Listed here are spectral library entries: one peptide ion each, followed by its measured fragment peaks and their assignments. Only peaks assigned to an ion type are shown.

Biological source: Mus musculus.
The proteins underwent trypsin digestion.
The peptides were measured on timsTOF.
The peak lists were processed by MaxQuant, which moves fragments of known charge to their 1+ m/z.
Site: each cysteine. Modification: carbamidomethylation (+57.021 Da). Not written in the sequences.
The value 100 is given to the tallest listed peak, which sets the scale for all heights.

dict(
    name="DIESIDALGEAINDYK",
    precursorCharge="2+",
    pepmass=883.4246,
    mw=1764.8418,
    mz=np.array([129.104, 136.077, 147.114, 201.125, 229.120, 242.152, 300.158, 310.178, 358.163, 427.187, 445.195, 539.251, 723.375, 909.438, 1022.530, 1093.558, 1208.591]),
    abundance=np.array([38.2, 64.9, 18.7, 100.0, 64.5, 14.4, 12.0, 17.4, 15.6, 39.8, 16.9, 21.5, 18.1, 56.9, 15.7, 17.8, 33.2]),
    ann=["y1-H2O", "Imm-Y", "y1", "a2", "b2", "int(ALG)", "int(IDA)", "y2", "b3", "b4-H2O", "b4", "y4", "y6", "y8", "y9", "y10", "y11"]
)
Probability: 99%

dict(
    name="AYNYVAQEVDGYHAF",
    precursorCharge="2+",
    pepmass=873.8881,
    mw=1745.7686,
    mz=np.array([120.081, 136.076, 207.113, 235.107, 334.176, 349.150, 358.150, 374.182, 377.183, 429.191, 484.217, 512.213, 594.266, 709.286, 808.361, 937.401, 1048.430, 1065.467, 1136.499, 1235.572]),
    abundance=np.array([32.6, 100.0, 37.1, 34.3, 8.1, 67.7, 11.6, 41.1, 16.4, 7.6, 21.5, 21.0, 28.6, 14.3, 19.3, 10.5, 9.0, 9.0, 59.5, 26.6]),
    ann=["Imm-F", "Imm-Y", "a2", "b2", "int(YVA)", "b3", "int(GYH)", "y3", "int(NYV)", "int(GYHA)", "a4", "b4", "y5", "y6", "y7", "y8", "y9-NH3", "y9", "y10", "y11"]
)
Probability: 99%

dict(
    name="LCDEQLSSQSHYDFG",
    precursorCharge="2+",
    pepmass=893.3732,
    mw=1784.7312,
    mz=np.array([133.043, 136.076, 223.108, 246.127, 274.122, 373.135, 389.149, 405.107, 427.183, 518.194, 638.257, 646.244, 690.286, 725.292, 940.388, 1027.406, 1140.495, 1512.624]),
    abundance=np.array([22.4, 77.6, 21.5, 22.2, 100.0, 21.1, 63.3, 26.3, 33.2, 23.9, 40.4, 29.7, 29.1, 31.1, 22.4, 86.9, 66.2, 46.7]),
    ann=["Imm-C(cam)", "Imm-Y", "y2", "a2", "b2", "int(DEQ)", "b3", "int(CDE)", "y7++", "b4", "y5", "b5", "y12-H2O++", "y6", "y8", "y9", "y10", "y13"]
)
Probability: 99%